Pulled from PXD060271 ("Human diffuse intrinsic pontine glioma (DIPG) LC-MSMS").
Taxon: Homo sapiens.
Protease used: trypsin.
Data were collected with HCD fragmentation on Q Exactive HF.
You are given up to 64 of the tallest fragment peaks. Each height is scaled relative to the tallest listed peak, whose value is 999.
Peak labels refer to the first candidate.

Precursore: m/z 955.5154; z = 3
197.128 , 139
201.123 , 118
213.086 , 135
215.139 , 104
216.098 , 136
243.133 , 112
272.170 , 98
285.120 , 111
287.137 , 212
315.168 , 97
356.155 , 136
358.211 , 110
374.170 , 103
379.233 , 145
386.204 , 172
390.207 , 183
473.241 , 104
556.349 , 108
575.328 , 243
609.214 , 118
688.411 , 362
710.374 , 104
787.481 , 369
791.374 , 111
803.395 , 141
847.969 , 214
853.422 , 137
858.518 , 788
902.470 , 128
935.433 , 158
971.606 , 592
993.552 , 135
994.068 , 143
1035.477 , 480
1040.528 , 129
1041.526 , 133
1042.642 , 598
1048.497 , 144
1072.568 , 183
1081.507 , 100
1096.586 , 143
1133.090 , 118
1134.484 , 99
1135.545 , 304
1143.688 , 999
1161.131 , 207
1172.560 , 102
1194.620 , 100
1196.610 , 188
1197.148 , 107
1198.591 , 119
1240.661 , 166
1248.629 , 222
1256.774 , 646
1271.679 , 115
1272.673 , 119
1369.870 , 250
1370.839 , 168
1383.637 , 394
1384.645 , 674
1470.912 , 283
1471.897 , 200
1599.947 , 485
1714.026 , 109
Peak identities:
y3+: 390.207
y4+: 575.328
y5+: 688.411
y6+: 787.481
y7+: 858.518
y8+: 971.606
y9+: 1042.642
y10+: 1143.688
y11+: 1256.774
y12+: 1369.870
y13+: 1470.912
y14+: 1599.947
y21++: 1161.131
b4+: 315.168
b5+: 386.204
b6+: 473.241
b13-H2O+: 1134.484
a5+: 358.211
int. TL-H2O: 197.128
int. TL: 215.139
int. QS: 216.098
int. IE: 243.133
int. GASA: 287.137
Top hit: AVSGASAGDYSDAIETLLTAIAVIK[Carbamidomethyl]QSR
Confidence: very likely, 90%
Next best: nothing close
Mods: carbamidomethylation on K25; Chemical formula: C123H206N34O44; Calculated monoisotopic mass: 2863.4927 Da; Mass error: +11.0 ppm; Intensity explained: 52%; Bond coverage: 16 of 27; Source protein: Cleavage and polyadenylation specificity factor subunit 7 (CPSF7, Q8N684); Protein positions: 355-382; Organism: Homo sapiens; Order not shown by the fragments: A1-G4, G8-I14, Q26-R28